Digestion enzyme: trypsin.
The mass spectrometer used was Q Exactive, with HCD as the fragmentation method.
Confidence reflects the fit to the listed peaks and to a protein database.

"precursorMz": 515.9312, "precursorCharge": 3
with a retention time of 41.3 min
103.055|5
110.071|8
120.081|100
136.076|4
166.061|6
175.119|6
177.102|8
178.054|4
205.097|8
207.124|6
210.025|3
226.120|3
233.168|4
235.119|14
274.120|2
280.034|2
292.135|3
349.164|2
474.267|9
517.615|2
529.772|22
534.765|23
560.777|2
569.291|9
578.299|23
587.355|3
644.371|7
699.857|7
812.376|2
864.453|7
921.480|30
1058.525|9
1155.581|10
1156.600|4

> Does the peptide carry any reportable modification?
No reportable modification.

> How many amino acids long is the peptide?
It contains 15 residues.

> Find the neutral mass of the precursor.
1544.772 Da, where the mass equals 3 times (m/z − 1.00728).

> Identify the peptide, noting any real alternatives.
FGSVPHGGYGLGLER
Posterior probability: 99%
Could also be: none

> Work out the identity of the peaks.
y1 at 175.119, y4 at 474.267, y5 at 587.355, y6 at 644.371, y8 at 864.453, y9 at 921.480, y10 at 1058.525, y10^2+ at 529.772, y11 at 1155.581, y11^2+ at 578.299, y14^2+ at 699.857, b2 at 205.097, y11-18^2+ at 569.291, b3-18 at 274.120, a2 at 177.102, internal-PH-28 at 207.124, internal-PH at 235.119, internal-PHGG at 349.164, imm. H at 110.071, imm. F at 120.081, imm. Y at 136.076